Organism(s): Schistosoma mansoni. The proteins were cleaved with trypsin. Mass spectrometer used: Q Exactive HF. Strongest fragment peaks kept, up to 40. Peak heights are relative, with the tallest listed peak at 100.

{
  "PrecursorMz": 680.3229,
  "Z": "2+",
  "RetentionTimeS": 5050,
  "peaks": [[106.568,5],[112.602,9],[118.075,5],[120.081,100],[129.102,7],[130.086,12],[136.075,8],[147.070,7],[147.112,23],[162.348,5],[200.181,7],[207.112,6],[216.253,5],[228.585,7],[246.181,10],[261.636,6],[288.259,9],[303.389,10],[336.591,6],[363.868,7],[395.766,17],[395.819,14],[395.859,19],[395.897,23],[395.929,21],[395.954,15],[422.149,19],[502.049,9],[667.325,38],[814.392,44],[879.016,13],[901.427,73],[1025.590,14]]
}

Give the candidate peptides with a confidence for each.
[Gln->pyro-Glu]-QSFLSFC[Carbamidomethyl]NFVK 0.99

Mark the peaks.
immonium F = 120.081 | y7 = 901.427 | y6 = 814.392 | y5 = 667.325 | y1 = 147.112 | FC[Carbamidomethyl]N internal = 422.149 | y1-NH3 = 130.086 | y2 = 246.181 | y1-H2O = 129.102

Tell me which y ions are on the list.
y1, y2, y5, y6 and y7.

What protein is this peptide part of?
Tubulin polymerization-promoting protein (A0A3Q0KVG0), residues 8 to 18.

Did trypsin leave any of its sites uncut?
It has none.